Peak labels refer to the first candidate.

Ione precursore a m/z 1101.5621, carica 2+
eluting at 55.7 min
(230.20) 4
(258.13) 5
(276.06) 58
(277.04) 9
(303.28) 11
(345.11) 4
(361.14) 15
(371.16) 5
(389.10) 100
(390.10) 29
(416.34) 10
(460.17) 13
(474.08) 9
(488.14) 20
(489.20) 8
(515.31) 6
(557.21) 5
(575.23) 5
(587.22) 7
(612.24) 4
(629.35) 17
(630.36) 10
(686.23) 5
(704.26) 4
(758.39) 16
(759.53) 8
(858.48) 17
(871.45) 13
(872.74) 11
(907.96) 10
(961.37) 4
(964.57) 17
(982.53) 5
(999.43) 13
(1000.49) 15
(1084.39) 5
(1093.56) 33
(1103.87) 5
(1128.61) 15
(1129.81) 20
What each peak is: 303.28 y2 +RK; 416.34 y3 +L; 515.31 y4 +V; 629.35 y5 +N; 758.39 y6 +E; 871.45 y7 +L; 999.43 y8 +Q; 1128.61 y9 +E; 907.96 y15++; 276.06 b2 +C[Carbamidomethyl]D; 389.10 b3 +L; 488.14 b4 +V; 575.23 b5 +S; 704.26 b6 +E; 961.37 b8 +QE; 982.53 y8-NH3; 258.13 b2-H2O; 371.16 b3-H2O; 557.21 b5-H2O; 686.23 b6-H2O; 361.14 a3; 460.17 a4; 390.10 b3 iso1; 489.20 b4 iso1; 759.53 y6 iso1
Likeliest peptide: C[Carbamidomethyl]DLVSEQELEQLENVLRK
Probability correct: 99%
Also possible: nothing close
Chemical formula: C92H156N26O34S
Theoretical neutral mass: 2201.0998 Da
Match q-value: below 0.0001
Protein's organism: Bacillus subtilis
Neutral mass: 2201.110 Da
Residues the ladder does not order: C1-D2, Q7-E8, R17-K18

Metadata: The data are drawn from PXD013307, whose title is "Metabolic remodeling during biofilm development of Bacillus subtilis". Derived from Bacillus subtilis subsp. subtilis NCIB 3610 = ATCC 6051 = DSM 10. Sample details: strain: NCIB 3610; material: pellicle biofilm cells; time: 32 h. Proteins were digested with trypsin. For these spectra the fragmentation method was HCD. Fragment tolerance: 0.5 m/z.